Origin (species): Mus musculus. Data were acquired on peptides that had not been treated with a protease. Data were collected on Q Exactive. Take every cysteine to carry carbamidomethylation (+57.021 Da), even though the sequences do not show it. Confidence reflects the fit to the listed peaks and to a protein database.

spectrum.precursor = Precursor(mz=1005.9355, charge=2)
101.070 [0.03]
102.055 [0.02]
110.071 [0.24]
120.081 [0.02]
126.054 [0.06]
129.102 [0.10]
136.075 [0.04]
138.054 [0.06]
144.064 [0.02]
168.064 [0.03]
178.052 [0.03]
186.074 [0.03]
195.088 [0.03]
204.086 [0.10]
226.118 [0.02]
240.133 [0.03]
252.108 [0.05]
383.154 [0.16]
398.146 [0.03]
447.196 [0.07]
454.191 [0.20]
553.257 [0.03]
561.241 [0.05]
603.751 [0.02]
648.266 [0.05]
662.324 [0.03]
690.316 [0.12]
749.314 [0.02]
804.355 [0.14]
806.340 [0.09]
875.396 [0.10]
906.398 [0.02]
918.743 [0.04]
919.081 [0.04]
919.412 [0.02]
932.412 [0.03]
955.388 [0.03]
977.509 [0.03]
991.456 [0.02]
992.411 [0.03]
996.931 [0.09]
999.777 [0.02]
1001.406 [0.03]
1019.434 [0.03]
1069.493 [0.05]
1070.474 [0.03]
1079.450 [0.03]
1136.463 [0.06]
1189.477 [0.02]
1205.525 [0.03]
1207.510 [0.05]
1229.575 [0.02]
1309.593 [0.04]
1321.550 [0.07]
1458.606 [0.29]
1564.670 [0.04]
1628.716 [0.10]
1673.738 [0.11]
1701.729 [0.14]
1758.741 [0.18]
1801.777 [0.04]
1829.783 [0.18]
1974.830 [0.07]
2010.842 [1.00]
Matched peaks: 447.196 y4, 561.241 y6, 648.266 y7, 749.314 y8, 806.340 y9, 992.411 y10, 1079.450 y11, 1136.463 y12, 1207.510 y13, 1321.550 y14, 1458.606 y15, 1628.716 y17, 383.154 b4, 454.191 b5, 553.257 b6, 690.316 b7, 804.355 b8, 875.396 b9, 932.412 b10, 1019.434 b11, 1205.525 b12, 1564.670 b17, 1701.729 b18, 1758.741 b19, 1829.783 b20, 906.398 b20-H2O++, 240.133 a3, 662.324 a7, 991.456 a11, 1673.738 a18, 996.931 precursor-H2O++, 195.088 int. GH, 252.108 int. HN, 101.070 Q immonium, 110.071 H immonium, 136.075 Y immonium
Sequence: [Gln->pyro-Glu]-QGVDAVHNAGSWGTSGGHGAY (confidence 99%)
Theoretical neutral mass: 2009.8616 Da
Mass error: -2.6 ppm
Cleavages seen: 16 of 20
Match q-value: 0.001
Protein match: Dermokine (Dmkn, Q6P253)
Protein positions: 115-135
Taxon: Mus musculus
Observed mass: 2009.856 Da